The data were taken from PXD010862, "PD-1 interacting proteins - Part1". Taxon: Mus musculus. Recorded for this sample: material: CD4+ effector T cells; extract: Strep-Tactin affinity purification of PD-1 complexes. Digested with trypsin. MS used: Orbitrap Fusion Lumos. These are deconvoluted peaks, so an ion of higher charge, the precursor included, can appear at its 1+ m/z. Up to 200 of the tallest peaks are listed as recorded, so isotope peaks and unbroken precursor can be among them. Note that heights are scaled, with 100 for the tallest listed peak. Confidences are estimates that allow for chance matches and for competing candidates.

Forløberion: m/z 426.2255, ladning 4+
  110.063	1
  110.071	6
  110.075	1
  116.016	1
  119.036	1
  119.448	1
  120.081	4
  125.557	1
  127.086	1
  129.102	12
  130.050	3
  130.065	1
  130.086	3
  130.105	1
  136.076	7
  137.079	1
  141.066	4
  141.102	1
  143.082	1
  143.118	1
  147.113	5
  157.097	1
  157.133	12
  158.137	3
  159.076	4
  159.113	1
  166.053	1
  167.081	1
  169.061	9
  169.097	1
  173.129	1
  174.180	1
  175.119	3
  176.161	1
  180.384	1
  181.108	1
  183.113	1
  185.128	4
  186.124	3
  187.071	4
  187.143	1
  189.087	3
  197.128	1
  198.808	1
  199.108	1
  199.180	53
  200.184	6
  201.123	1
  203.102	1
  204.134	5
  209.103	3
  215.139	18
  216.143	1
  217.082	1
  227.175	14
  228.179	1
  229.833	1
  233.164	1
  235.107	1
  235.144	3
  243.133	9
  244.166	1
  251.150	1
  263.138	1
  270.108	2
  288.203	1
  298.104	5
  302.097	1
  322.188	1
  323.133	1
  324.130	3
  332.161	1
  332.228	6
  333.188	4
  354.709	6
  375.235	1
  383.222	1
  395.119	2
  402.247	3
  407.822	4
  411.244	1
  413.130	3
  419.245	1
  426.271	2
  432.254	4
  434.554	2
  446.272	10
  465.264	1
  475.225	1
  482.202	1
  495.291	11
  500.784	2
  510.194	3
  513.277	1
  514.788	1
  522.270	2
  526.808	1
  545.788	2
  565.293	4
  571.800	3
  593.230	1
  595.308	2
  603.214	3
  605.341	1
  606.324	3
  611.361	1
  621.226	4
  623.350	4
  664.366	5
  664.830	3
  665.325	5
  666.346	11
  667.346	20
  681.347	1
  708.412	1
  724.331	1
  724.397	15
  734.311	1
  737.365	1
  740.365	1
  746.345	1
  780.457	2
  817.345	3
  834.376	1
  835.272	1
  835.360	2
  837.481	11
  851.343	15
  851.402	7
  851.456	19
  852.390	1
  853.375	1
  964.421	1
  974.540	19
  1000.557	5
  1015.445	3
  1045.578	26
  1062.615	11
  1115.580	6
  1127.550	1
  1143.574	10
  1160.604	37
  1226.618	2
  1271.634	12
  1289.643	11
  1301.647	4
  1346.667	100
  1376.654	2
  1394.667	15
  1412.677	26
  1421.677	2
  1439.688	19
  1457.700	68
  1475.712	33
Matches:
#1 LLEGEDAHLTQYK[Carbamidomethyl]K, probability 75%
Annotation:
mz,ion
110.071,imm H
129.102,y1-H2O
130.086,y1-NH3
136.076,imm Y
137.079,imm Y iso1
147.113,y1
159.076,int EG-CO
169.061,int EG-H2O
181.108,int AH-CO
187.071,int EG
187.143,int LT-CO
197.128,int LT-H2O
199.180,a2
200.184,a2 iso1
209.103,int AH
215.139,int LT
216.143,int LT iso1
227.175,b2
228.179,b2 iso1
243.133,int LE
251.150,int HL
302.097,int GED
322.188,int AHL
324.130,int DAH
332.228,y2
419.245,y6++
495.291,y3
571.800,y9-H2O++
605.341,y4-H2O
606.324,y4-NH3
623.350,y4
664.830,y11-H2O++
665.325,y11-NH3++
724.397,y5
837.481,y6
974.540,y7
1045.578,y8
1143.574,y9-NH3
1160.604,y9
1271.634,y10-H2O
1289.643,y10
1346.667,y11
1457.700,y12-H2O
1475.712,y12